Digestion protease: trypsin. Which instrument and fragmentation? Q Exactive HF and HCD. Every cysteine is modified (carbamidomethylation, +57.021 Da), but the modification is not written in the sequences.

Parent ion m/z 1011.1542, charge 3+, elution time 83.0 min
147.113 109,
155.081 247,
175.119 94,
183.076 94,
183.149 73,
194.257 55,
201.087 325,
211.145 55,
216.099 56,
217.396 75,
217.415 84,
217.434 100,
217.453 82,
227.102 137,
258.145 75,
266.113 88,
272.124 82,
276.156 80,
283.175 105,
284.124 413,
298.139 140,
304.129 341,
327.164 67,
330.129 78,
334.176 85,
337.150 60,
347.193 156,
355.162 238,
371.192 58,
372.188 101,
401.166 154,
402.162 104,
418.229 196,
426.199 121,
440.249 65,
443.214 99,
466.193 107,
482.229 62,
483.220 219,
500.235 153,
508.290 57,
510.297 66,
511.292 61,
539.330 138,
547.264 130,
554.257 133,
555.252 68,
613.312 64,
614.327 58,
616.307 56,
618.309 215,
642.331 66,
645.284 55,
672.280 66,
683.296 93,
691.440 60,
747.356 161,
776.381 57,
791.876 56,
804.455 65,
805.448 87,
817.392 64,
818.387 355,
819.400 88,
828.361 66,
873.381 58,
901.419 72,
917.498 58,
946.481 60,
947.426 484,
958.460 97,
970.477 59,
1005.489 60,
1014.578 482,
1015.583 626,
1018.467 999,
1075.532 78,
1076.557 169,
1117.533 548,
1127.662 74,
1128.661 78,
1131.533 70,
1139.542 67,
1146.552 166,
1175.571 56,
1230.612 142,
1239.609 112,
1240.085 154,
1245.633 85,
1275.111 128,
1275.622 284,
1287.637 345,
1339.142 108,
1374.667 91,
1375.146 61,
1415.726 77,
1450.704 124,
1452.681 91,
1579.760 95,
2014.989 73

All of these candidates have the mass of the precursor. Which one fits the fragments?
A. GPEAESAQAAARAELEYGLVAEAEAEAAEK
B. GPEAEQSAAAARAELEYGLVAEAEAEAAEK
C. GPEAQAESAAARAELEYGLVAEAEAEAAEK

Candidate C: GPEAQAESAAARAELEYGLVAEAEAEAAEK. Matched b and y ion counts: 23 for A, 23 for B and 27 for C.

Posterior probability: 0.99
Interpreted peaks: y1 +K (147.113), y2 +E (276.156), y3 +A (347.193), y4 +A (418.229), y5 +E (547.264), y6 +A (618.309), y7 +E (747.356), y8 +A (818.387), y9 +E (947.426), y10 +A (1018.467), y11 +V (1117.533), y12 +L (1230.612), y13 +G (1287.637), y14 +Y (1450.704), y15 +E (1579.760), y24^2 (1239.609), y25^2 +A (1275.111), y26^2 +Q (1339.142), y27^2 +A (1374.667), b2 +GP (155.081), b3 +E (284.124), b4 +A (355.162), b5 +Q (483.220), b6 +A (554.257), b7 +E (683.296), b12 (1139.542), b18^2 (901.419), y2-H2O (258.145), b3-H2O (266.113), b4-H2O (337.150), b5-NH3 (466.193), a4 (327.164), precursor-NH3^3 (1005.489), int EA-H2O (183.076), int EA (201.087), int PE (227.102), int AEA (272.124), int PEA (298.139), int EAE (330.129), int YGL (334.176), int VAEA (371.192), int AEAE (401.166), int PEAQ (426.199), int AELE (443.214), y25^2 isotope (1275.622)